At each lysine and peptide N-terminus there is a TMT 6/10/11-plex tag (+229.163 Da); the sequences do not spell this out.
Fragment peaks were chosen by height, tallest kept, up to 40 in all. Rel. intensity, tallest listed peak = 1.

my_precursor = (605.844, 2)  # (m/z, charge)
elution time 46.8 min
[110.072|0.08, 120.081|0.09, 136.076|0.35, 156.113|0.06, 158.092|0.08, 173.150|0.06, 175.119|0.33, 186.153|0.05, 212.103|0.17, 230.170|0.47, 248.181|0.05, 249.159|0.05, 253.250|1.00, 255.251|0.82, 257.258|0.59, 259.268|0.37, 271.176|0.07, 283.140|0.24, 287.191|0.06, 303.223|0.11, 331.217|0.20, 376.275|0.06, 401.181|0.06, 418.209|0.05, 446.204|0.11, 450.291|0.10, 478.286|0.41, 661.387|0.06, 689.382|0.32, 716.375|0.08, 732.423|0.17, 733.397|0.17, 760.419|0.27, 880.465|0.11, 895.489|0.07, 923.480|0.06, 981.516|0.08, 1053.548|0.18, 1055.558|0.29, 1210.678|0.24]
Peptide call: TFPNAYIR - 0.99
Theoretical neutral mass: 1209.6709 Da | From protein: Ribulose bisphosphate carboxylase small subunit (KIW84_040443, A0A9D4X7I8) | Protein positions: 158-165 | Precursor neutral mass: 1209.673 Da
Interpreted peaks:
[110.072|0.08 "unknown", 120.081|0.09 "immonium F", 136.076|0.35 "immonium Y", 156.113|0.06 "unknown", 158.092|0.08 "y1-NH3", 173.150|0.06 "unknown", 175.119|0.33 "y1", 186.153|0.05 "unknown", 212.103|0.17 "unknown", 230.170|0.47 "whole tag", 248.181|0.05 "unknown", 249.159|0.05 "unknown", 253.250|1.00 "unknown", 255.251|0.82 "unknown", 257.258|0.59 "unknown", 259.268|0.37 "unknown", 271.176|0.07 "y2-NH3", 283.140|0.24 "internal-PNA", 287.191|0.06 "unknown", 303.223|0.11 "a1", 331.217|0.20 "b1", 376.275|0.06 "unknown", 401.181|0.06 "unknown", 418.209|0.05 "unknown", 446.204|0.11 "internal-PNAY", 450.291|0.10 "a2", 478.286|0.41 "b2", 661.387|0.06 "a4", 689.382|0.32 "b4", 716.375|0.08 "y6-NH3", 732.423|0.17 "a5", 733.397|0.17 "y6", 760.419|0.27 "b5", 880.465|0.11 "y7", 895.489|0.07 "a6", 923.480|0.06 "b6", 981.516|0.08 "unknown", 1053.548|0.18 "unknown", 1055.558|0.29 "unknown", 1210.678|0.24 "p"]

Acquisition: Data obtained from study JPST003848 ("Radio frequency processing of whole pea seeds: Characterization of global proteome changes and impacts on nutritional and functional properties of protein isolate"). Material from Lathyrus oleraceus subsp. oleraceus was analysed. Sample details: material: seed protein isolate. Protein digestion was performed with trypsin. Instrument used: Q Exactive.